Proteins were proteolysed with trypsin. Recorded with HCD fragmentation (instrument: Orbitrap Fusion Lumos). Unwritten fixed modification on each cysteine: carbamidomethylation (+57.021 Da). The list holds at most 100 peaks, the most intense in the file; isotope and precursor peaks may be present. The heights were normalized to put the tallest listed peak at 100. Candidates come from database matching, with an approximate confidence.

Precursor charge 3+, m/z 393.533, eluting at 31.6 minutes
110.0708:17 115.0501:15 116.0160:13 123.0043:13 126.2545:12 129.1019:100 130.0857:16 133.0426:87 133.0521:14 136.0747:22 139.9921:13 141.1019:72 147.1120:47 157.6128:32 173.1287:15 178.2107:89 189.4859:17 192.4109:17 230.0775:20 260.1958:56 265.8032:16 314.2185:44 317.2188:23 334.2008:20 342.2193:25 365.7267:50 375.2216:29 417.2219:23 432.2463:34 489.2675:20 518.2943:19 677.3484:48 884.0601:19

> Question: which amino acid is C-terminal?
K, that is, lysine.

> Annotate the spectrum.
mz,ion
147.1120,y1+ +K
260.1958,y2+ +L
375.2216,y3+ +D
489.2675,y4+ +N
677.3484,y6+ +ST
342.2193,b2+ +K[+114.0429]V
129.1019,y1-H2O+
130.0857,y1-NH3+
314.2185,a2+
133.0426,C(cam) immonium

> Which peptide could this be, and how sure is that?
K[+114.0429]VCSTNDLK
P(correct): 99%